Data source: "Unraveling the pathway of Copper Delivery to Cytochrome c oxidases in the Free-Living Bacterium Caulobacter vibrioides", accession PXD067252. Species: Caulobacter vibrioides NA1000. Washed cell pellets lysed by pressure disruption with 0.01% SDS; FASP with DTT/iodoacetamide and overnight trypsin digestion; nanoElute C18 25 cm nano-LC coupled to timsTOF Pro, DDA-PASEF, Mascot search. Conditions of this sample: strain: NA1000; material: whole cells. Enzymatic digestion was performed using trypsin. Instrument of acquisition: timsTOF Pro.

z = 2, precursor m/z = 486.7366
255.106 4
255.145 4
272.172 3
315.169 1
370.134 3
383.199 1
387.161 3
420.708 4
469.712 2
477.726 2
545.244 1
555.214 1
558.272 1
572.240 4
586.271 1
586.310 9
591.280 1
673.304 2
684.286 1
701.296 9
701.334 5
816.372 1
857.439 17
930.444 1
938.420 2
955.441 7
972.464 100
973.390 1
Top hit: DRDWQPR
Assignment confidence: secure
Chemical formula: C41H61N15O13
Calculated monoisotopic mass: 971.4573 Da
Mass error: +1.4 ppm
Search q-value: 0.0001
From protein: DUF4167 domain-containing protein (CCNA_00920, A0A0H3C6N5)
Residues: 265-271
Precursor neutral mass: 971.459 Da
Residues the ladder does not order: W4-Q5, P6-R7
Annotated peaks:
- 255.11: b2-NH3
- 255.15: y2-NH3
- 272.17: y2
- 370.13: b3-NH3
- 383.20: y3-NH3
- 387.16: b3
- 420.71: y6-NH3++
- 477.73: prec-H2O++
- 586.27: int RDWQ
- 586.31: y4
- 673.30: a5
- 701.30: b5
- 701.33: y5
- 857.44: y6
- 972.46: prec